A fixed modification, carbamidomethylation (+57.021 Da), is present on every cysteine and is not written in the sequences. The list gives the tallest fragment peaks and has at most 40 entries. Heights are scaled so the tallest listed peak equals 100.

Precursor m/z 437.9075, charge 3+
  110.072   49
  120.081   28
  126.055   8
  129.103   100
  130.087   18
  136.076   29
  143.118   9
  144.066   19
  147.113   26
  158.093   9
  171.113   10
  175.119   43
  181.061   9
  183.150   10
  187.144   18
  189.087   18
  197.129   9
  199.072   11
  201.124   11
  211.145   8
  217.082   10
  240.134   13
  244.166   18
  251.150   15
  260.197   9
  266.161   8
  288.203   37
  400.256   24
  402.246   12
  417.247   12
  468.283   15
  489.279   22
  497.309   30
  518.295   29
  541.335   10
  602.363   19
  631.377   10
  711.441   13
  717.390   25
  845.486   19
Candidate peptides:
#1 DTLHKDLSNIR: 0.99
Modified residues: none | Chemical formula: C55H94N18O19 | Calculated mass: 1310.6943 Da | Intensity explained: 35% | Cleavages seen: 8 of 10 | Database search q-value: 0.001 | Observed mass: 1310.701 Da | Stretches of unproven order: D1-T2, L3-H4
Peak labels:
110.07: imm. H
158.09: y1-NH3
175.12: y1
189.09: a2
199.07: b2-H2O
217.08: b2
288.20: y2
402.25: y3
489.28: y4
602.36: y5
717.39: y6
845.49: y7

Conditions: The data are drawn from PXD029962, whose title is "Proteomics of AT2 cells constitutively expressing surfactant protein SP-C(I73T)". Origin (species): Mus musculus. Digested with trypsin. These are HCD spectra acquired on Q Exactive HF.